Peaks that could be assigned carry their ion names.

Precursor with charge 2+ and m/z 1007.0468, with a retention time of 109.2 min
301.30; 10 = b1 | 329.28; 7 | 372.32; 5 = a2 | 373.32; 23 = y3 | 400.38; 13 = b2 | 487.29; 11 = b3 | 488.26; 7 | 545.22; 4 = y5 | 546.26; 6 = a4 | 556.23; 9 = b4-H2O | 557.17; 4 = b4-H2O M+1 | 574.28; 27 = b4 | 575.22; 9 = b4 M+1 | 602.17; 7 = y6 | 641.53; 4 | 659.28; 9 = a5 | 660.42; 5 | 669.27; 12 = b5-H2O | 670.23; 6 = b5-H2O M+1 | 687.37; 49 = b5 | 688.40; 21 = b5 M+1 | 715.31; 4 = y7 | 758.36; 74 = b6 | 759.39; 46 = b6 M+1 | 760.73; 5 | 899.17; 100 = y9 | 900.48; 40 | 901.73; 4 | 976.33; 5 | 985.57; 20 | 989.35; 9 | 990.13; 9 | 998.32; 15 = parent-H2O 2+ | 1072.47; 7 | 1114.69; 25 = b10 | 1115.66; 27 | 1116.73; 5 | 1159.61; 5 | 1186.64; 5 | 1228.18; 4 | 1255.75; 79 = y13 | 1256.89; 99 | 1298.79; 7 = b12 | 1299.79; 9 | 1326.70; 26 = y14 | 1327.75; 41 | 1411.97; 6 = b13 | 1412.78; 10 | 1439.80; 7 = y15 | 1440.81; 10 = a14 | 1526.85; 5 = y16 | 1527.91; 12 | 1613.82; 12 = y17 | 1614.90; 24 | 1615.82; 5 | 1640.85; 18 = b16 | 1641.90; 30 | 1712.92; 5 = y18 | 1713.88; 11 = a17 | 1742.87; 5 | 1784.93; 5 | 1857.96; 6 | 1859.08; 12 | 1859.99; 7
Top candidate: (tmt)-AVSSLAPSGDALLGGDTPR
Match probability: 99%
Mods: a TMT 6/10/11-plex tag on the N-terminus
Molecular formula: C83[13C]4H146N23[15N]O30
Calculated monoisotopic mass: 2012.0741 Da
Mass error: +2.4 ppm
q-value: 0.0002
Organism: Paratrimastix pyriformis
Order not shown by the fragments: P7-D10, A11-L12, G15-D16, T17-R19

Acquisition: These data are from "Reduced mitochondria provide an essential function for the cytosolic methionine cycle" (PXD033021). Sample origin: Paratrimastix pyriformis. The digesting enzyme was trypsin. The measurements used Orbitrap Fusion as the mass spectrometer and CID for fragmentation. Fragments were measured at unit resolution, so match them within 0.5 m/z.